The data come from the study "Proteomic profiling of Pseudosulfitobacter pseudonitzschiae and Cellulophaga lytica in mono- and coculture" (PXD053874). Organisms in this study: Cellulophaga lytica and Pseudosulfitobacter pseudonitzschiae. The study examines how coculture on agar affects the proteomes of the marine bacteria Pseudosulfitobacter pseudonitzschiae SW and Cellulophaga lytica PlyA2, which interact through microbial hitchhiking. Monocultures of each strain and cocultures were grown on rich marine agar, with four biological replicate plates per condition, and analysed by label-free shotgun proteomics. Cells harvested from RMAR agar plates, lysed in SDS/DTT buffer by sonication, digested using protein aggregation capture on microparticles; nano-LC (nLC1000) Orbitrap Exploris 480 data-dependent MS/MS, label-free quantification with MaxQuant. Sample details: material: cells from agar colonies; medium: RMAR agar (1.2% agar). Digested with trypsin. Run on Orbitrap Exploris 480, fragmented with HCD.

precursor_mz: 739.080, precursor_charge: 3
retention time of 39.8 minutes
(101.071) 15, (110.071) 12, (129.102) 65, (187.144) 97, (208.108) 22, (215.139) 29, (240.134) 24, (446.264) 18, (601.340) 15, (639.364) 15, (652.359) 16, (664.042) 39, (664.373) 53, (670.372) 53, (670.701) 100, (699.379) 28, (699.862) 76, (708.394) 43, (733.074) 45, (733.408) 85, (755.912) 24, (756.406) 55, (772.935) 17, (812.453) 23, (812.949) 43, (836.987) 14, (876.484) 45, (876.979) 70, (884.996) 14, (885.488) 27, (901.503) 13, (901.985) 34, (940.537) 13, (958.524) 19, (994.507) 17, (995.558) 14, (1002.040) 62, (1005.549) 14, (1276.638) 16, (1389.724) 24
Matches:
* QPHQQIIREGLDLLQKEIG [low]
Neutral mass: 2214.218 Da
Annotated peaks:
733.41  prec-NH3+++
699.86  b12-NH3++
876.98  b15-NH3++
756.41  b13-NH3++
670.37  y6-NH3
664.37  y17+++ 13C
733.07  prec-H2O+++
876.48  b15-H2O++
812.95  b14-NH3++
664.04  y17+++
699.38  b12-H2O++
885.49  b15++
755.91  b13-H2O++
812.45  b14-H2O++
208.11  b2-H2O
446.26  y4
101.07  a1
1005.55  b17-NH3++
995.56  y17++
940.54  b16-H2O++
110.07  imm(H)